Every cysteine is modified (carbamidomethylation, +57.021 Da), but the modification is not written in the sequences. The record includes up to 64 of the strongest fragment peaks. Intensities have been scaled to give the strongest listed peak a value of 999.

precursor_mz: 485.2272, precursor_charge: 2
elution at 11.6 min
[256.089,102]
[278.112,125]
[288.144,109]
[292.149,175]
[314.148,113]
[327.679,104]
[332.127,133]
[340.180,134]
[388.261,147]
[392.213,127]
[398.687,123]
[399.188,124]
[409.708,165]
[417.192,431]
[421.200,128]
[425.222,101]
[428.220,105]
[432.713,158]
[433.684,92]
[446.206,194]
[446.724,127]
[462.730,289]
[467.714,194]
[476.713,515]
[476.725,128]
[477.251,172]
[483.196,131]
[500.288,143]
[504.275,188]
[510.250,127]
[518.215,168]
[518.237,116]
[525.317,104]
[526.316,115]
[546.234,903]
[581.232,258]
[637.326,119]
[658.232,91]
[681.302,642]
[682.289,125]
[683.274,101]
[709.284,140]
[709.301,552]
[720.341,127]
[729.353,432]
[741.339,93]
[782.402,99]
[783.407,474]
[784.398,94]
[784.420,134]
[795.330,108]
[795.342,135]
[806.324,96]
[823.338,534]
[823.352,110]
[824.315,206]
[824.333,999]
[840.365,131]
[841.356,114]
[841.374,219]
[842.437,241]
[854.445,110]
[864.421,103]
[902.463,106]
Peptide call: RMEEYNK (prob. 75%)
Peak assignments:
288.144: b2
417.192: b3
546.234: b4
709.301: b5
823.338: b6
795.330: y6-H2O
399.188: b3-H2O
806.324: b6-NH3
518.237: a4
681.302: a5
795.342: a6
476.713: p-NH3^2

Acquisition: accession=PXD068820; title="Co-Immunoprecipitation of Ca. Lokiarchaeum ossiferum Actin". Source organism: Candidatus Lokiarchaeum ossiferum. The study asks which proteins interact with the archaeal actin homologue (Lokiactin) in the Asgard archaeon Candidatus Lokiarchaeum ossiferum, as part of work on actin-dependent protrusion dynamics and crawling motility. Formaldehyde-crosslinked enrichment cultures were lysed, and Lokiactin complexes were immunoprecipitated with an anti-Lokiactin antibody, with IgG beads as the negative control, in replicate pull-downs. Experimental condition: material: formaldehyde-crosslinked cell lysate; treatment: IgG beads (control); extract: immunoprecipitation, on-bead digest. Peptides were generated by digestion with trypsin. For these measurements the instrument was timsTOF HT.